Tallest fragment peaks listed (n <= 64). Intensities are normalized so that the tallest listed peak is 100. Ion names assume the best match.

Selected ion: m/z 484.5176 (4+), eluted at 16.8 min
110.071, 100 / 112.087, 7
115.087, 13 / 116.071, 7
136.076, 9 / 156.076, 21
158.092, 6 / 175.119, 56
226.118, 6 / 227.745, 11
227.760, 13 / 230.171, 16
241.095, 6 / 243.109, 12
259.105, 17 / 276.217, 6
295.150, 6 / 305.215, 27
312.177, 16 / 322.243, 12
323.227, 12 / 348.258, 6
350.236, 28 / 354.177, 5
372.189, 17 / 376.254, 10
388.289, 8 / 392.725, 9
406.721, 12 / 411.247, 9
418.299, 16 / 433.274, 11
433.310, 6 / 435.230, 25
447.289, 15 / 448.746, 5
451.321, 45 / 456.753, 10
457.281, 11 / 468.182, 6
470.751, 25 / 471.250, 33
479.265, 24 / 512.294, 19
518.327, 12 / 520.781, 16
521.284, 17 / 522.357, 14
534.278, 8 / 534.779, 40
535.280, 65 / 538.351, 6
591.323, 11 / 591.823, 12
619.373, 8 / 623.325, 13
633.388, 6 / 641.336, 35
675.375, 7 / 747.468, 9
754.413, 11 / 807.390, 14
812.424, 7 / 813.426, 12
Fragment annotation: 175.119 -> y1, 312.177 -> y2, 411.247 -> y3, 512.294 -> y4, 641.336 -> y5, 754.413 -> y6, 433.274 -> b1, 675.375 -> b4, 406.721 -> b5^2, 435.230 -> b6^2, 470.751 -> b7^2, 534.779 -> b8^2, 591.323 -> b9^2, 158.092 -> y1-NH3, 295.150 -> y2-NH3, 623.325 -> y5-H2O, 243.109 -> int GQG, 110.071 -> imm H, 112.087 -> imm R-NH3, 305.215 -> intact tag, 591.823 -> b9^2 13C
Possible identities:
- [TMTpro]-QGQGHGAQLLETVHR	0.99
Mass error: +0.3 ppm
Bond coverage: 12 of 14
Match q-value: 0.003
From protein: Histone acetyltransferase type B catalytic subunit (HAT1, O14929)
Protein positions: 248-262
Observed mass: 1934.041 Da
Termini: one end was not made by the enzyme
Order not fixed by the main ion series: G2-G4

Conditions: The sample is from Homo sapiens. Recorded for this sample: material: cells. Protease used: trypsin. Spectra were acquired by HCD fragmentation.